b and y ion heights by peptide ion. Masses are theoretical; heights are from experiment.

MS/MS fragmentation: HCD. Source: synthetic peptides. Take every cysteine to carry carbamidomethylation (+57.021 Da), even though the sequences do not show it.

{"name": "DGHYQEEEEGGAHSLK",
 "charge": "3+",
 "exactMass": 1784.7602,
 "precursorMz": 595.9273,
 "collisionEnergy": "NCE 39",
 "productMz": [147.113, 242.648, 260.197, 278.166, 306.677, 310.115, 335.188, 347.229, 365.643, 473.178, 484.288, 555.325, 601.237, 612.346, 669.368, 730.279, 798.410, 859.322, 927.453, 988.364, 1056.496],
 "h": [24, 7, 7, 3, 5, 100, 11, 25, 4, 41, 25, 7, 43, 11, 48, 38, 17, 20, 9, 7, 2],
 "assignment": ["y1", "y4^2+", "y2", "y5^2+", "y6^2+", "b3", "y7^2+", "y3", "b6^2+", "b4", "y4", "y5", "b5", "y6", "y7", "b6", "y8", "b7", "y9", "b8", "y10"]}

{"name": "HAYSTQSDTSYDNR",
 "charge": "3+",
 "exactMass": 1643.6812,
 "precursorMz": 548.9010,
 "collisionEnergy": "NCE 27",
 "productMz": [175.119, 209.103, 284.130, 289.162, 344.656, 372.167, 378.170, 388.172, 404.189, 459.199, 496.209, 543.228, 560.246, 567.252, 654.284, 688.305, 755.332, 775.337, 870.359, 890.364, 957.391],
 "h": [8, 37, 8, 61, 11, 19, 12, 12, 38, 17, 19, 24, 33, 66, 100, 44, 72, 9, 35, 18, 62],
 "assignment": ["y1", "b2", "y4^2+", "y2", "b6^2+", "b3", "y6^2+", "b7^2+", "y3", "b4", "b9^2+", "y9^2+", "b5", "y4", "y5", "b6", "y6", "b7", "y7", "b8", "y8"]}

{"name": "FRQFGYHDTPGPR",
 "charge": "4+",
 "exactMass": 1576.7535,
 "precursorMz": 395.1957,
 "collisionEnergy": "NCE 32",
 "productMz": [136.589, 175.119, 213.627, 216.621, 272.172, 304.177, 312.821, 329.193, 351.163, 390.193, 426.246, 432.235, 468.727, 471.725, 477.569, 500.236, 526.241, 527.294, 573.770, 576.765, 579.304, 636.325, 642.321, 779.379, 799.389, 936.448],
 "h": [7, 61, 25, 5, 86, 40, 1, 100, 2, 31, 94, 41, 20, 6, 6, 11, 88, 24, 2, 28, 4, 11, 33, 8, 41, 1],
 "assignment": ["y2^2+", "y1", "y4^2+", "b3^2+", "y2", "b2", "b7^3+", "y3", "b8^3+", "y7^2+", "y4", "b3", "b7^2+", "y8^2+", "y12^3+", "y9^2+", "b8^2+", "y5", "y10^2+", "b9^2+", "b4", "b5", "y6", "y7", "b6", "b7"]}

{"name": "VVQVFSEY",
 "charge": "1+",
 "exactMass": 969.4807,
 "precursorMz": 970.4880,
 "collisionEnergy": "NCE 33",
 "productMz": [182.081, 199.144, 311.124, 327.203, 398.156, 426.271, 545.224],
 "h": [2, 15, 2, 100, 3, 21, 2],
 "assignment": ["y1", "b2", "y2", "b3", "y3", "b4", "y4"]}

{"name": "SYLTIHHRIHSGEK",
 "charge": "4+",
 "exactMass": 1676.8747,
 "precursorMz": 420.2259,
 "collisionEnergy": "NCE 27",
 "productMz": [147.113, 251.103, 333.177, 367.528, 405.223, 413.730, 420.209, 438.906, 476.600, 482.260, 530.955, 550.789, 557.268, 607.331, 657.855, 714.397, 963.512],
 "h": [11, 12, 1, 8, 10, 4, 61, 23, 100, 25, 10, 34, 1, 27, 37, 4, 3],
 "assignment": ["y1", "b2", "y3", "y9^3+", "y10^3+", "y7^2+", "y4", "y11^3+", "y12^3+", "y8^2+", "y13^3+", "y9^2+", "y5", "y10^2+", "y11^2+", "y12^2+", "y8"]}

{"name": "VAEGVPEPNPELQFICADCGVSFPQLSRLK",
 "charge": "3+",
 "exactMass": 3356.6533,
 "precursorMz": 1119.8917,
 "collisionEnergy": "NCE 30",
 "productMz": [171.113, 300.155, 357.177, 421.266, 456.245, 503.330, 538.317, 616.414, 696.377, 744.473, 841.525, 869.424, 893.436, 925.966, 988.594, 999.500, 1063.530, 1075.626, 1120.072, 1231.716, 1233.119, 1290.141, 1338.667, 1391.746, 1403.189, 1451.715, 1506.773, 1577.810, 1737.841, 1850.925],
 "h": [29, 11, 84, 5, 27, 7, 1, 3, 3, 1, 47, 5, 3, 3, 12, 8, 7, 25, 29, 5, 59, 3, 67, 21, 3, 100, 8, 5, 11, 3],
 "assignment": ["b2", "b3", "b4", "y7^2+", "b5", "y4", "y9^2+", "y5", "y12^2+", "y6", "y7", "y15^2+", "b9", "y16^2+", "y8", "y17^2+", "y18^2+", "y9", "y19^2+", "y11", "y21^2+", "y22^2+", "y23^2+", "y12", "y24^2+", "y25^2+", "y13", "y14", "y15", "y16"]}

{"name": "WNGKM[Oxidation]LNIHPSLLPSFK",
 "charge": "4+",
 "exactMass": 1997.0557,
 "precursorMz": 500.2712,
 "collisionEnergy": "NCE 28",
 "productMz": [147.113, 239.637, 294.181, 301.130, 381.213, 432.217, 444.763, 478.266, 513.293, 547.645, 555.779, 566.652, 569.835, 591.350, 604.666, 617.991, 626.856, 647.822, 683.398, 756.916, 760.906, 791.466, 888.519],
 "h": [26, 29, 13, 5, 13, 2, 63, 100, 7, 2, 9, 33, 4, 13, 59, 4, 9, 7, 16, 19, 6, 15, 33],
 "assignment": ["y1", "y4^2+", "y2", "b2", "y3", "b11^3+", "y8^2+", "y4", "y9^2+", "y14^3+", "b9^2+", "y15^3+", "y10^2+", "y5", "y16^3+", "b16^3+", "y11^2+", "b11^2+", "y12^2+", "y13^2+", "b13^2+", "y7", "y8"]}

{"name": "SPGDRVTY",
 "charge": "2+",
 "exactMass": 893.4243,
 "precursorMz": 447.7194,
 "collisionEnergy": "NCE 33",
 "productMz": [182.081, 185.092, 283.129, 357.182, 404.203, 513.242, 538.298, 612.310, 653.325, 710.347, 713.358, 807.400],
 "h": [18, 9, 8, 1, 62, 8, 8, 4, 10, 100, 5, 13],
 "assignment": ["y1", "b2", "y2", "b7^2+", "y7^2+", "b5", "y4", "b6", "y5", "y6", "b7", "y7"]}

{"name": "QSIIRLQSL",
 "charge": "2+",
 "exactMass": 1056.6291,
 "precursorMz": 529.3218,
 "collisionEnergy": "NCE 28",
 "productMz": [132.102, 216.098, 219.134, 329.182, 347.193, 356.229, 420.259, 421.777, 442.266, 460.277, 463.775, 598.367, 616.378, 711.451, 729.462, 839.510, 842.546, 926.542, 929.578],
 "h": [58, 36, 98, 29, 8, 7, 7, 1, 3, 5, 27, 19, 85, 30, 100, 24, 87, 6, 42],
 "assignment": ["y1", "b2", "y2", "b3", "y3", "b6^2+", "b7^2+", "y7^2+", "b4", "y4", "b8^2+", "b5", "y5", "b6", "y6", "b7", "y7", "b8", "y8"]}

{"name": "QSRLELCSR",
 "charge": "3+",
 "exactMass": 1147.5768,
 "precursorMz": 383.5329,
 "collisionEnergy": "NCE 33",
 "productMz": [175.119, 211.594, 262.151, 268.136, 372.199, 422.182, 467.250, 485.283, 487.740, 510.766, 535.266, 614.326, 727.410, 777.392],
 "h": [30, 4, 41, 2, 3, 100, 6, 2, 2, 34, 36, 6, 2, 7],
 "assignment": ["y1", "y3^2+", "y2", "y4^2+", "b3", "y3", "y7^2+", "b4", "b8^2+", "y8^2+", "y4", "b5", "b6", "y6"]}